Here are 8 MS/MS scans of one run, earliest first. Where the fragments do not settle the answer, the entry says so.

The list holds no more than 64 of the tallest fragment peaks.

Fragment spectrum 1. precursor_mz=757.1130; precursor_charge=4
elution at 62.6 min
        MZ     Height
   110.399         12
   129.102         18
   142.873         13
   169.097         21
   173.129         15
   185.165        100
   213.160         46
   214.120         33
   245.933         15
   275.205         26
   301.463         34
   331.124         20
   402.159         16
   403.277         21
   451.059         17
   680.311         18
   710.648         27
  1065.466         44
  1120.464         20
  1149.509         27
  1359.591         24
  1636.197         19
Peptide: VILDSGAAPAPEEKGETPAAAEDDNEGDKK with an M+1 precursor [0.60]
Explained peaks:
m/z 275.205: y2
m/z 1120.464: y10
m/z 1359.591: y13
m/z 1065.466: y20(2+)
m/z 710.648: y20(3+)
m/z 1149.509: y22(2+)
m/z 213.160: b2
m/z 129.102: y1-H2O
m/z 185.165: a2
m/z 169.097: int AP
m/z 331.124: int DSGA

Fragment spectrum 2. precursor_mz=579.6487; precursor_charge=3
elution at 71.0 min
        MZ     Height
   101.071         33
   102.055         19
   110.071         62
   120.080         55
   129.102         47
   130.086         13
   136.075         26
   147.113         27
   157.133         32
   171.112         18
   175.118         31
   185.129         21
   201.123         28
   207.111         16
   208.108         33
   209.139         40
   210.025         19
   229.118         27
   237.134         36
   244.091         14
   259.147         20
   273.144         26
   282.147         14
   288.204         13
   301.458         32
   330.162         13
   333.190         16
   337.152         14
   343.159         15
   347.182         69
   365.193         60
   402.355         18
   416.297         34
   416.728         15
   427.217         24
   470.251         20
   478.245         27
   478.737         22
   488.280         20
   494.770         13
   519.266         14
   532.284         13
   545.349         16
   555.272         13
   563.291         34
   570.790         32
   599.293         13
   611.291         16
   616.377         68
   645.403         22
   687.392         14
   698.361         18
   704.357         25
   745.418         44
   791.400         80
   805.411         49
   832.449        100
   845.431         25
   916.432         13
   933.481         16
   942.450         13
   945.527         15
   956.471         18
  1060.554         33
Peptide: HVQPTLDLSEAELRK with an M+1 precursor [0.99]
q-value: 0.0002
Explained peaks:
m/z 147.113: y1
m/z 416.297: y3
m/z 545.349: y4
m/z 616.377: y5
m/z 745.418: y6
m/z 832.449: y7
m/z 416.728: y7(2+)
m/z 945.527: y8
m/z 1060.554: y9
m/z 237.134: b2
m/z 365.193: b3
m/z 563.291: b5
m/z 282.147: b5(2+)
m/z 791.400: b7
m/z 129.102: y1-H2O
m/z 130.086: y1-NH3
m/z 347.182: b3-H2O
m/z 273.144: b5-H2O(2+)
m/z 209.139: a2
m/z 201.123: int LS
m/z 229.118: int LD
m/z 330.162: int TLD
m/z 427.217: int PTLD
m/z 101.071: imm(Q)
m/z 102.055: imm(E)
m/z 110.071: imm(H)

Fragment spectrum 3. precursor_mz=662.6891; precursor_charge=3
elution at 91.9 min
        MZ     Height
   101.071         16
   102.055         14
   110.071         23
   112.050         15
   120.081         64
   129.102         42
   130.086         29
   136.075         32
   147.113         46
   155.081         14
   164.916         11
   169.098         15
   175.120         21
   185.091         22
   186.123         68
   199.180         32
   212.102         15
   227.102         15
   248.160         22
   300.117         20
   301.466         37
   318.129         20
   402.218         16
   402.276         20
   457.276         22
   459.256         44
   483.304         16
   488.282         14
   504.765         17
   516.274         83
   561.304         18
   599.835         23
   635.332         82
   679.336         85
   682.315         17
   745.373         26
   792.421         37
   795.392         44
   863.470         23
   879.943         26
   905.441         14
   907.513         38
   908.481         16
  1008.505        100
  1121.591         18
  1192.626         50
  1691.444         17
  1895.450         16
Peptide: NVLRPSPEDLAIYGPNTK with an M+2 precursor [0.99]
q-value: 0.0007
Explained peaks:
m/z 147.113: y1
m/z 248.160: y2
m/z 459.256: y4
m/z 516.274: y5
m/z 679.336: y6
m/z 792.421: y7
m/z 863.470: y8
m/z 483.304: b4
m/z 1008.505: b9
m/z 504.765: b9(2+)
m/z 1121.591: b10
m/z 561.304: b10(2+)
m/z 1192.626: b11
m/z 129.102: y1-H2O
m/z 130.086: y1-NH3
m/z 186.123: a2
m/z 155.081: int GP
m/z 185.091: int PS
m/z 212.102: int PN
m/z 227.102: int PE
m/z 102.055: imm(E)
m/z 136.075: imm(Y)

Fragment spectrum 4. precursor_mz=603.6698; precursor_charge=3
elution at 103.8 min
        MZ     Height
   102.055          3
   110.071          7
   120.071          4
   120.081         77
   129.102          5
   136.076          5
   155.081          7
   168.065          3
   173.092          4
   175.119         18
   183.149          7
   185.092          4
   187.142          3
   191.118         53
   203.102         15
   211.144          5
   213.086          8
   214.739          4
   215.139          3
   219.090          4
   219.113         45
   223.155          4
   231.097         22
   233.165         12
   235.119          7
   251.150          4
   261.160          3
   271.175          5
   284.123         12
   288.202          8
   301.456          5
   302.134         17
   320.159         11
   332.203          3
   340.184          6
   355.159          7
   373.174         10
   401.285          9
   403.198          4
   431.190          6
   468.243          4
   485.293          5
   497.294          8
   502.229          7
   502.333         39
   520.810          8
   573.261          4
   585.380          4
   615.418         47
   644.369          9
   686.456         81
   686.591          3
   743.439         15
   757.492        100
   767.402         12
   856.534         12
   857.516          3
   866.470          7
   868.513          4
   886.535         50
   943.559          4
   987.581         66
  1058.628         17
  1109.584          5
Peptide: IFPLEVGSVVGYSGQKK with an M+1 precursor [0.45]
Explained peaks:
m/z 767.402: y7
m/z 866.470: y8
m/z 1109.584: y11
m/z 261.160: b2
m/z 129.102: y1-H2O
m/z 233.165: a2
m/z 102.055: imm(E)
m/z 120.081: imm(F)
m/z 136.076: imm(Y)

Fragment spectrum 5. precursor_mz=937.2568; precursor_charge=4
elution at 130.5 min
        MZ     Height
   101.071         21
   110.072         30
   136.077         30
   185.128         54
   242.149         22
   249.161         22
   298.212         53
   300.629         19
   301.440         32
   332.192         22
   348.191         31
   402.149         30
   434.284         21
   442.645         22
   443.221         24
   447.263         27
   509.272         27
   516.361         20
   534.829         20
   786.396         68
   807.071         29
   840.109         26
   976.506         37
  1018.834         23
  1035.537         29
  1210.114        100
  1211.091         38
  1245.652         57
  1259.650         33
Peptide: LALYVLQQQGLVPEHVESRPLYSPLQPDIEQGK with an M+1 precursor [0.60]
Explained peaks:
m/z 332.192: y3
m/z 786.396: y7
m/z 1210.114: y21(2+)
m/z 807.071: y21(3+)
m/z 1259.650: y22(2+)
m/z 840.109: y22(3+)
m/z 185.128: b2
m/z 298.212: b3
m/z 443.221: y4-H2O
m/z 242.149: int LQ
m/z 348.191: int ALY
m/z 101.071: imm(Q)
m/z 110.072: imm(H)
m/z 136.077: imm(Y)

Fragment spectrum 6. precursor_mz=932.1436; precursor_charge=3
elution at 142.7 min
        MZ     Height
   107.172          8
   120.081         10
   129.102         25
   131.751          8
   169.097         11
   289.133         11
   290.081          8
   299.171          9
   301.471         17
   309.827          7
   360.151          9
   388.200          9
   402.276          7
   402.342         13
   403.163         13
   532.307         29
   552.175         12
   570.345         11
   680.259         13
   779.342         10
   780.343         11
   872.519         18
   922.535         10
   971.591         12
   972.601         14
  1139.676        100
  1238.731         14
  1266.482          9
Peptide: GSNTC(cam)ELIFEDC(cam)KVPAVNILGQLSK with an M+2 precursor [0.90]
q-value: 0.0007
Explained peaks:
m/z 532.307: y5
m/z 872.519: y8
m/z 971.591: y9
m/z 1139.676: y11
m/z 570.345: y11(2+)
m/z 1238.731: y12
m/z 360.151: b4
m/z 129.102: y1-H2O
m/z 169.097: int PA
m/z 289.133: int C(cam)K
m/z 290.081: int C(cam)E
m/z 299.171: int LGQ
m/z 388.200: int C(cam)KV
m/z 403.163: int C(cam)EL
m/z 552.175: int FEDC(cam)
m/z 120.081: imm(F)
m/z 972.601: y9+i

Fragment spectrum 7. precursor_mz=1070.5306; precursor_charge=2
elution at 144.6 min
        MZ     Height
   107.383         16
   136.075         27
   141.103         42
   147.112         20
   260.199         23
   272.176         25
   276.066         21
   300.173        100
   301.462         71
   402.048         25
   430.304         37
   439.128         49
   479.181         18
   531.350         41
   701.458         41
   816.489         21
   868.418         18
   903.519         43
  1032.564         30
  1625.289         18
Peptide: LWYC(cam)DLQQESN(deam)GITGILK with an M+1 precursor [0.90]
Explained peaks:
m/z 147.112: y1
m/z 260.199: y2
m/z 430.304: y4
m/z 531.350: y5
m/z 701.458: y7
m/z 816.489: y8
m/z 903.519: y9
m/z 1032.564: y10
m/z 300.173: b2
m/z 272.176: a2
m/z 276.066: int C(cam)D
m/z 439.128: int YC(cam)D
m/z 136.075: imm(Y)

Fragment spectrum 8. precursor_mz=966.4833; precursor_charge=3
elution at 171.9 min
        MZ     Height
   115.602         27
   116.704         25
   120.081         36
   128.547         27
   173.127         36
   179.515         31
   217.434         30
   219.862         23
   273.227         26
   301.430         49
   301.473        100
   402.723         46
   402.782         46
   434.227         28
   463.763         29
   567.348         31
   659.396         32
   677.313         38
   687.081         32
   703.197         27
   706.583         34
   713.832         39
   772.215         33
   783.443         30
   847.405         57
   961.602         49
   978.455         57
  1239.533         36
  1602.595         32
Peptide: LMTVVAGPDPVNTTFLNFMAVQDDTAK with an M+2 precursor [0.60]
Explained peaks:
m/z 434.227: y4
m/z 677.313: y6
m/z 847.405: y8
m/z 978.455: y9
m/z 120.081: imm(F)

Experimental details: This one is from Sus scrofa domesticus. Proteins were digested with trypsin. Run on Q Exactive HF, fragmented with HCD.